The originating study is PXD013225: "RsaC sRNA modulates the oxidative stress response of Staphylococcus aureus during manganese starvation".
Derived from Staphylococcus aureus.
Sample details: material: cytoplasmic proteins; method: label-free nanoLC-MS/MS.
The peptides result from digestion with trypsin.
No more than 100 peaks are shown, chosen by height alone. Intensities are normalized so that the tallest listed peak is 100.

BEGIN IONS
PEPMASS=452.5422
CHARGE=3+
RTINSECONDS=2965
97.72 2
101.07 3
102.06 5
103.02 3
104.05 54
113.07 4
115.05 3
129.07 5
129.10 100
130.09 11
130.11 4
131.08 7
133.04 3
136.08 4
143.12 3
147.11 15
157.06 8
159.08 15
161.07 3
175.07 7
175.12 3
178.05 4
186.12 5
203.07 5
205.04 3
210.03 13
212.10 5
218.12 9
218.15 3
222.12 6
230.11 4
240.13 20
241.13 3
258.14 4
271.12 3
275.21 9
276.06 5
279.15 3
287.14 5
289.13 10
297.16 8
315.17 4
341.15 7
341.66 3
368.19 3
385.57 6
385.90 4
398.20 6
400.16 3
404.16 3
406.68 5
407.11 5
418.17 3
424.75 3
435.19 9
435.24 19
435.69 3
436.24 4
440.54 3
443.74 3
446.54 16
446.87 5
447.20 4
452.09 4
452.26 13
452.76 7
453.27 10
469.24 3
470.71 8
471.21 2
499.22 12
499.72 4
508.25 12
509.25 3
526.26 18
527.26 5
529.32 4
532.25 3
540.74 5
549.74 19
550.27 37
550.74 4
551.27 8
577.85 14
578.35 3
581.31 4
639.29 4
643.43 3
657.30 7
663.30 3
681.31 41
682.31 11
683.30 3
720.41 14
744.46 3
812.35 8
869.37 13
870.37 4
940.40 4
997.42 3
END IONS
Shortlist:
* EKTGAGMMDC(cam)KK (0.99)
Modifications: carbamidomethylation on C10
Chemical formula: C53H94N16O19S3
Mass error: +0.3 ppm
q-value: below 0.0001
Stretches of unproven order: E1-K2
Annotated peaks: 101.07 internal-GA-CO, 102.06 a1, 104.05 M immonium, 129.07 internal-GA, 129.10 y1-H2O, 130.09 y1-NH3, 130.11 y1-H2O 13C, 131.08 internal-TG-CO, 133.04 C(cam) immonium, 147.11 y1, 159.08 internal-TG, 212.10 internal-TGA-H2O, 218.12 y3++, 230.11 internal-TGA, 240.13 b2-H2O, 258.14 b2, 275.21 y2, 276.06 internal-DC(cam), 287.14 internal-TGAG, 289.13 internal-C(cam)K, 341.15 y5++, 341.66 y5++ 13C, 398.20 b4-H2O, 404.16 internal-DC(cam)K, 406.68 y6++, 407.11 internal-MDC(cam), 435.19 y7++, 435.24 y3, 435.69 y7++ 13C, 436.24 y3 13C, 446.54 p-H2O+++, 446.87 p-H2O+++ 13C, 469.24 b5-H2O, 470.71 y8++, 471.21 y8++ 13C, 499.22 y9++, 499.72 y9++ 13C, 526.26 b6-H2O, 527.26 b6-H2O 13C, 532.25 y4-H2O, 540.74 y10-H2O++, 549.74 y10++, 550.27 y4, 551.27 y4 13C, 657.30 b7-H2O, 663.30 y5-H2O, 681.31 y5, 682.31 y5 13C, 812.35 y6, 869.37 y7, 870.37 y7 13C, 940.40 y8, 997.42 y9